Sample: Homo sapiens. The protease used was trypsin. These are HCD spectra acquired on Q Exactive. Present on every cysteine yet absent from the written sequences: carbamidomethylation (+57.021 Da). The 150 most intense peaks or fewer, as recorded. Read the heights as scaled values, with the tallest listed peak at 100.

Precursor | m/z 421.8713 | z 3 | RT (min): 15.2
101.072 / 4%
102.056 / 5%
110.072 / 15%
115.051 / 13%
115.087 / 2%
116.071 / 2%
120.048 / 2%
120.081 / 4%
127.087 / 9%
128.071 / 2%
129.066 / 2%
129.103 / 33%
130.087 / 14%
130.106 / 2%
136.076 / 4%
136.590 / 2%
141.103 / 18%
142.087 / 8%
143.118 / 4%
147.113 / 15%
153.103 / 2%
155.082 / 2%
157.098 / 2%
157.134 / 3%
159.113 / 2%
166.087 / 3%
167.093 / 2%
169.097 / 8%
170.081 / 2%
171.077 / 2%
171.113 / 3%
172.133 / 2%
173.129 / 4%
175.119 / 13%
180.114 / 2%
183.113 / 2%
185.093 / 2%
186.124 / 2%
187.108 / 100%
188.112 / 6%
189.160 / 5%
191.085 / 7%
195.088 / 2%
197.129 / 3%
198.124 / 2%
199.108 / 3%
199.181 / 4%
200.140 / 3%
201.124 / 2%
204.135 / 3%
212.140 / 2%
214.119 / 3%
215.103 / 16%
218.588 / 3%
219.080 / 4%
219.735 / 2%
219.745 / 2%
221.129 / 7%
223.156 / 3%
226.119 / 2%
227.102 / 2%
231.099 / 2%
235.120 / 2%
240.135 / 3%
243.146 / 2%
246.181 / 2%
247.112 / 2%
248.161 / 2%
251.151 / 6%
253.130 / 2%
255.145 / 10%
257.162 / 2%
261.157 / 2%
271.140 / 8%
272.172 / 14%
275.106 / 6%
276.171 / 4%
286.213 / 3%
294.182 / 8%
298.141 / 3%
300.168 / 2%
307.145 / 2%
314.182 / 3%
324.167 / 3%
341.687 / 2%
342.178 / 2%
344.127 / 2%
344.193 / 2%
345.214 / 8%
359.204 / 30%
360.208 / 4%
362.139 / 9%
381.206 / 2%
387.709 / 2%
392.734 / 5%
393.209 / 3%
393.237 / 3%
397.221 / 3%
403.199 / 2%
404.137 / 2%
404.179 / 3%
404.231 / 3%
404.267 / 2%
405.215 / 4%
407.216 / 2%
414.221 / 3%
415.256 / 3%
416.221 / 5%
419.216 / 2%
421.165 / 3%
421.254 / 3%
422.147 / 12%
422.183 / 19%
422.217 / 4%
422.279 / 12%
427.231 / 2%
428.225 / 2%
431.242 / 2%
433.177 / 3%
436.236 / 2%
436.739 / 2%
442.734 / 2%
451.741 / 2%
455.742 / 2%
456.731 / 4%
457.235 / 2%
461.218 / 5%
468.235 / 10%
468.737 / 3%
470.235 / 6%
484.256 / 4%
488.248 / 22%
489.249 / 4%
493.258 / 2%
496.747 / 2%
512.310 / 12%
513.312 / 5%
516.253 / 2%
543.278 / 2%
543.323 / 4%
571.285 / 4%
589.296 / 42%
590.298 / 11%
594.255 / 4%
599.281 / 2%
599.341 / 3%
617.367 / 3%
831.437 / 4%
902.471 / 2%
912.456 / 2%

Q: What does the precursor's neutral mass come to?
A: 1262.592 Da, found by subtracting 1.00728 from the m/z and multiplying the difference by 3.

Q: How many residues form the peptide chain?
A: Number of residues: 10.

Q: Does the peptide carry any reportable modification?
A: Yes, it carries oxidation on M3 and a diglycine remnant of ubiquitin on K5.

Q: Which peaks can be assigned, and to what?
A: 175.119 y1 +R, 272.172 y2 +P, 136.590 y2 2+, 359.204 y3 +S, 488.248 y4 +E, 589.296 y5 +T, 831.437 y6 +K(gg), 416.221 y6 2+, 902.471 y7 +A, 451.741 y7 2+, 215.103 b2 +DV, 362.139 b3 +M(ox), 433.177 b4 +A, 255.145 y2-NH3, 342.178 y3-NH3, 470.235 y4-H2O, 571.285 y5-H2O, 407.216 y6-H2O 2+, 442.734 y7-H2O 2+, 516.253 y8-H2O 2+, 298.141 b3-CH4SO, 344.127 b3-H2O, 187.108 a2, 157.098 int SP-CO, 185.093 int SP, 191.085 int M(ox)A-CO, 219.080 int M(ox)A, 231.099 int TE, 247.112 int VM(ox), 314.182 int AK(gg), 344.193 int K(gg)T, 461.218 int M(ox)AK(gg), 102.056 Imm-E, 188.112 a2 isotope, 360.208 y3 isotope, 489.249 y4 isotope, 590.298 y5 isotope

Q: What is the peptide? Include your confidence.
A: DVM(ox)AK(gg)TESPR
Confidence: very high, 99%